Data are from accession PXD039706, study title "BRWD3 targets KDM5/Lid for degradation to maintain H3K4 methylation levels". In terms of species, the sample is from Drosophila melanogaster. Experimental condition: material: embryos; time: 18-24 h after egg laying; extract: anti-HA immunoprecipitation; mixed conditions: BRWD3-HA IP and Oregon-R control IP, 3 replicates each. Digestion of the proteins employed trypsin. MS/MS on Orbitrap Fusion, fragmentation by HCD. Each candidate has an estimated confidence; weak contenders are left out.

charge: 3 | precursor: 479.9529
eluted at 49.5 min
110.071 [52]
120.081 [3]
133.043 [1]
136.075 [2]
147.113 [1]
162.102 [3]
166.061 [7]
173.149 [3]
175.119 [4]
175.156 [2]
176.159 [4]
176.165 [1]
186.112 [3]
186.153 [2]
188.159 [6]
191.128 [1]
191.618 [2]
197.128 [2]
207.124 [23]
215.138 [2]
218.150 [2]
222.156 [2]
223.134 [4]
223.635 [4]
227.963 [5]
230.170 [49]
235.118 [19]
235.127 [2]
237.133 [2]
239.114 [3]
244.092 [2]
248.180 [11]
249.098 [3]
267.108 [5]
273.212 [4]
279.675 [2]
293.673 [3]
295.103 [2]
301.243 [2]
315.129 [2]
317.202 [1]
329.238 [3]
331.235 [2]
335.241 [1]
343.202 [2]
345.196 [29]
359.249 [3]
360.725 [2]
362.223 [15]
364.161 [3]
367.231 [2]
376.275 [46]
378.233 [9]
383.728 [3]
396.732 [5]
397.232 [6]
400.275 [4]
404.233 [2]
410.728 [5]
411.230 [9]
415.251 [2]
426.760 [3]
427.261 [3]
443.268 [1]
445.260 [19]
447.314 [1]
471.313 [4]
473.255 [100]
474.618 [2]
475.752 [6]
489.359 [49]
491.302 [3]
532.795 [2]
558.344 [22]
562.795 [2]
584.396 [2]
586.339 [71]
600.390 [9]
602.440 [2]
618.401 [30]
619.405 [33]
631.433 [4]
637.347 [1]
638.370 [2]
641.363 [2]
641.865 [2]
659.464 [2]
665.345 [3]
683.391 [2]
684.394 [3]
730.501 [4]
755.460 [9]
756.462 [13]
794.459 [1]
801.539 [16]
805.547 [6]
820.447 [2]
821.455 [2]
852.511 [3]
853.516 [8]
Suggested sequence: [+229.1629]-DQLPHELK[+229.1629]
Match confidence: confident
Runners-up: none in contention
Modifications: a TMT 6/10/11-plex tag on the N-terminus and a TMT 6/10/11-plex tag on K8
Molecular formula: C59[13C]8H110N14[15N]2O18
Mass error: -1.7 ppm
Share of listed intensity explained: 67%
Backbone bonds with an ion: 7 of 7
Species: Drosophila melanogaster
Residues whose order the peaks leave open: none
Ions assigned: imm. H at 110.07, internal PH-CO at 207.12, whole tag at 230.17, internal PH at 235.12, internal HE-CO at 239.11, internal HE-H2O at 249.10, internal HE at 267.11, a1 at 317.20, b1 at 345.20, y1-NH3 at 359.25, internal PHE at 364.16, y1 at 376.28, y4 2+ at 378.23, b5 2+ at 410.73, y5 2+ at 426.76, a2 at 445.26, b2 at 473.26, y2 at 489.36, a3 at 558.34, b3 at 586.34, y3-H2O at 600.39, y3 at 618.40, b4 at 683.39, y4 at 755.46, b5 at 820.45, y5 at 852.51